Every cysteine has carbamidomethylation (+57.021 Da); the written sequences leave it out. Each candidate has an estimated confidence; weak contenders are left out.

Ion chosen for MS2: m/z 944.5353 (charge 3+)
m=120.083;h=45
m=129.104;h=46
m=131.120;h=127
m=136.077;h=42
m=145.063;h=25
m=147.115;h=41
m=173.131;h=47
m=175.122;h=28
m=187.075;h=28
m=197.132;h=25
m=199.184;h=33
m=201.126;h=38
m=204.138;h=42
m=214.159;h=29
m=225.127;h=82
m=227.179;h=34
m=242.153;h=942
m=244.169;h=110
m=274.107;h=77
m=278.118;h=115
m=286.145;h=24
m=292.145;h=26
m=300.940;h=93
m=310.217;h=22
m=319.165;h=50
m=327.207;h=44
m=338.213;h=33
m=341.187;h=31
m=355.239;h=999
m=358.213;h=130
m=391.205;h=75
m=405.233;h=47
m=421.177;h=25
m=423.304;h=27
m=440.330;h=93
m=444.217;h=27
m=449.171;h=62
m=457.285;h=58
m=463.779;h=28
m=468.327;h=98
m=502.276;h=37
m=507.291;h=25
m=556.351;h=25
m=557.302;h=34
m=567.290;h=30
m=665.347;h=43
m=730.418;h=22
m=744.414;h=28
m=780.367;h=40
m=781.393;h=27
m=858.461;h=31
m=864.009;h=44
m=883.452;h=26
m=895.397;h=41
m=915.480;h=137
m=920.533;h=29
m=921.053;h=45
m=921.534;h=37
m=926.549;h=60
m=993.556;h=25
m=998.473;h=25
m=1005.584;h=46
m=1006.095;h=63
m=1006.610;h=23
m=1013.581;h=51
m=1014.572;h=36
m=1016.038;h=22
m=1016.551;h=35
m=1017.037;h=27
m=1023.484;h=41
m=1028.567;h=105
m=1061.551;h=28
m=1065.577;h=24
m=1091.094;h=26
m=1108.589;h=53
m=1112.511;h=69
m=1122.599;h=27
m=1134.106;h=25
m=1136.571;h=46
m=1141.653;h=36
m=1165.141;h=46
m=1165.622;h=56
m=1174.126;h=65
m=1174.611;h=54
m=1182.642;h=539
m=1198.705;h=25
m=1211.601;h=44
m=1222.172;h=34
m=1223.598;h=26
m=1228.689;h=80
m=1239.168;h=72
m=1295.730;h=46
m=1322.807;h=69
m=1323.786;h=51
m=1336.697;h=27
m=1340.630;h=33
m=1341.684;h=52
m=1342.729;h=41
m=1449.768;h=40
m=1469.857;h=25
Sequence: LQLIPSGIFYDDKLSIIGNGMVVNPK
Confidence: 0.99
Mods: none
Molecular formula: C130H211N31O37S
Calculated mass: 2830.5303 Da
Precursor error: +19.0 ppm
Protein match: Adenylosuccinate synthetase (purA, A0A1D2LGJ9)
Protein positions: 52-77
Species: Brochothrix thermosphacta
Residues whose order the peaks leave open: L1-Q2, S6-D12, K13-L14, G20-M21
Peak labels: 355.239 -> b3, 242.153 -> b2, 1182.642 -> y22++, 915.480 -> y9, 358.213 -> y3, 244.169 -> y2, 1028.567 -> y10, 468.327 -> b4, 440.330 -> a4, 225.127 -> b2-NH3, 1228.689 -> y12, 1239.168 -> y23++, 1174.126 -> y22-NH3++, 457.285 -> y4, 173.131 -> LS-CO internal, 129.104 -> y1-H2O, 1295.730 -> y24++, 120.083 -> imm F, 136.077 -> imm Y, 147.115 -> y1, 201.126 -> LS internal, 502.276 -> PSGIF internal, 1141.653 -> y11, 227.179 -> LI internal, 199.184 -> LI-CO internal, 338.213 -> b3-NH3, 858.461 -> y8, 341.187 -> y3-NH3, 214.159 -> a2, 744.414 -> y7, 556.351 -> y5, 145.063 -> SG internal, 1469.857 -> y14, 1134.106 -> y21++

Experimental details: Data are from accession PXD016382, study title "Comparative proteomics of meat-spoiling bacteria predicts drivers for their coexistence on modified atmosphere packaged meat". Conditions of this sample: material: bacterial cells; medium: meat simulation medium; time: exponential growth phase. The digesting enzyme was trypsin. Instrument and fragmentation method: Q Exactive HF-X, HCD.